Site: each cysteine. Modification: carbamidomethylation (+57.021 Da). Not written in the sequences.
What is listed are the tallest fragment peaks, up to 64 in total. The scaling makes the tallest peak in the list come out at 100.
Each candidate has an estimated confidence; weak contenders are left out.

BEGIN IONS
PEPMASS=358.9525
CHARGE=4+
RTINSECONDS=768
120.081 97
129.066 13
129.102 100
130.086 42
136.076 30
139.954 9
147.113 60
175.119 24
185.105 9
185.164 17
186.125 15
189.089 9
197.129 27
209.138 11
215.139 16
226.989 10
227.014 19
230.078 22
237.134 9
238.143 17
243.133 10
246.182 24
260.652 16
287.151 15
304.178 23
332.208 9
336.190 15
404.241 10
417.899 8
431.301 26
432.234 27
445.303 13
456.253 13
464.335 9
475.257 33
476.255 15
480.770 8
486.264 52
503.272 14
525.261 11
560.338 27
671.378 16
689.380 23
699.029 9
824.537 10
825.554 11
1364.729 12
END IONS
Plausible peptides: {"FRQAQLEEGKVK": "99%"}
Mods: none
Elemental formula: C63H105N19O19
Calculated monoisotopic mass: 1431.7834 Da
Intensity explained: 54%
Bonds covered: 8 of 11
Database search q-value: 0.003
From protein: Pre-mRNA-splicing factor ISY1 homolog (ISY1, Q9ULR0)
Residues: 15-26
Organism: Homo sapiens
Neutral mass: 1431.781 Da
Order not fixed by the main ion series: F1-R2, Q5-L6, G9-K10
Assigned peaks: 147.113 (y1 +K), 246.182 (y2 +V), 431.301 (y4 +GK), 560.338 (y5 +E), 689.380 (y6 +E), 304.178 (b2 +FR), 432.234 (b3 +Q), 503.272 (b4 +A), 129.102 (y1-H2O), 130.086 (y1-NH3), 671.378 (y6-H2O), 336.190 (y6-H2O^2), 287.151 (b2-NH3), 243.133 (b4-H2O^2), 404.241 (a3), 186.125 (GK internal), 120.081 (imm. F)

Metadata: Sample organism: Homo sapiens. Protease for the digest: trypsin. Instrument = Orbitrap Exploris 480; fragmentation = HCD.